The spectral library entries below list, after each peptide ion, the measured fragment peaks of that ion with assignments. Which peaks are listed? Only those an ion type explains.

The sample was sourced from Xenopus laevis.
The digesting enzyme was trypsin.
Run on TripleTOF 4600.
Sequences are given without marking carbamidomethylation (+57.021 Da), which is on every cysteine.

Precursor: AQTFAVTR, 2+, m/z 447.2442
249.123	30	int. TF
276.170	26	y2
338.693	37	y6-H2O(2+)
375.240	95	y3
402.721	39	y7-H2O(2+)
438.240	143	prec-H2O(2+)
593.340	341	y5
676.385	46	y6-H2O
694.390	999	y6
805.421	65	y7-NH3
822.448	13	y7
Match confidence: very strong

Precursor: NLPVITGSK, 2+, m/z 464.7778
228.136	33	b2
291.163	42	y3
310.212	20	int. LPV
392.216	102	y4
487.291	15	y5-H2O
505.296	117	y5
555.314	24	int. PVITGS
604.375	93	y6
683.413	29	y7-H2O
701.422	999	y7
Match confidence: very strong

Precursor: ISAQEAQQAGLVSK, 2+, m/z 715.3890
201.121	250	b2
216.137	138	y2-H2O
234.146	460	y2
254.152	238	b3-H2O
287.134	138	int. SAQ
311.137	141	int. AQE-H2O
329.143	289	int. AQE
333.213	289	y3
400.183	120	int. AQEA
446.304	210	y4
457.201	87	int. QEAQ
503.321	394	y5
529.259	91	b5
574.362	460	y6
600.298	120	b6
615.332	106	y12(2+)
684.391	96	y7-H2O
685.397	259	y7-NH3
702.410	117	y7
813.461	379	y8-NH3
830.472	483	y8
884.475	141	y9-NH3
901.518	999	y9
1012.547	262	y10-H2O
1030.561	885	y10
1158.605	160	y11
1196.610	115	b12
1229.647	338	y12
1316.701	87	y13
1429.759	485	prec
Match confidence: very strong

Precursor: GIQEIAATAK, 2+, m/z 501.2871
319.202	268	y3
390.229	463	y4
407.235	806	y8-H2O(2+)
416.232	463	y8(2+)
428.221	292	b4
443.271	294	y5-H2O
461.276	999	y5
574.362	731	y6
703.411	658	y7
814.449	755	y8-NH3
831.479	560	y8
Match confidence: very strong